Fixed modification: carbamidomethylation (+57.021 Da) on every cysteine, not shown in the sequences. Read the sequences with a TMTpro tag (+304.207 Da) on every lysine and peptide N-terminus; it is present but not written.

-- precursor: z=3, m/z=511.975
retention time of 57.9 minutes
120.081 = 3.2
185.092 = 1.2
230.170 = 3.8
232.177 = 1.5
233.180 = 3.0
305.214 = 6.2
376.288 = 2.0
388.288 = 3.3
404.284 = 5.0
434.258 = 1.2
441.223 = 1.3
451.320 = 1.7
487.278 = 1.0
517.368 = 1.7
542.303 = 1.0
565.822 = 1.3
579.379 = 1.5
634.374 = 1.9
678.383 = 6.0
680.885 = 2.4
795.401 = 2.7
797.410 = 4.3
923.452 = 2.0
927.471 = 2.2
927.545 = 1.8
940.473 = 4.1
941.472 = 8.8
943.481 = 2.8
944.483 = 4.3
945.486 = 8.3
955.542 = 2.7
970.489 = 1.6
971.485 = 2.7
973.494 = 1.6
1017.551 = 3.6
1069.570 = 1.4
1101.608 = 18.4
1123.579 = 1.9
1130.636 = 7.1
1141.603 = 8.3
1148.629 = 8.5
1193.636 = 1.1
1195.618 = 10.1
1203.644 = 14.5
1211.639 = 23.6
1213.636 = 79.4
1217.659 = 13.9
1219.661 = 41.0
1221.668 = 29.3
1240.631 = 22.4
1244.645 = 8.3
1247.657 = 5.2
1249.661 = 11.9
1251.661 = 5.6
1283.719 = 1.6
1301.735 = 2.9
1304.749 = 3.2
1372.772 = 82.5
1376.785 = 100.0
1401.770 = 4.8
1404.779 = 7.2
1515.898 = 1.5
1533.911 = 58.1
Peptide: VISSIEQK plus a sodium ion in place of a proton (+21.982 Da), site not determined
How sure: very low
Competing matches: none found
Neutral mass: 1532.903 Da
Explained peaks: 305.214 [tag ion]; 376.288 [a1]; 404.284 [b1]; 451.320 [y1]; 517.368 [b2]; 565.822 [y7^2]; 579.379 [y2]; 927.545 [a6]; 955.542 [b6]; 1017.551 [y6]; 1130.636 [y7]; 1533.911 [prec]

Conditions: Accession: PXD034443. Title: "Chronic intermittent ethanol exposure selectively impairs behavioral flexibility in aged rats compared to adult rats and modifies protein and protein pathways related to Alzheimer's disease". In terms of species, the sample is from Rattus norvegicus. Recorded for this sample: material: hippocampus; time: aged (70 weeks old at start); tmt mix: ethanol gavage and water gavage rats; fraction: 8. The protein sample was treated with trypsin for digestion. These spectra were measured on Q Exactive HF.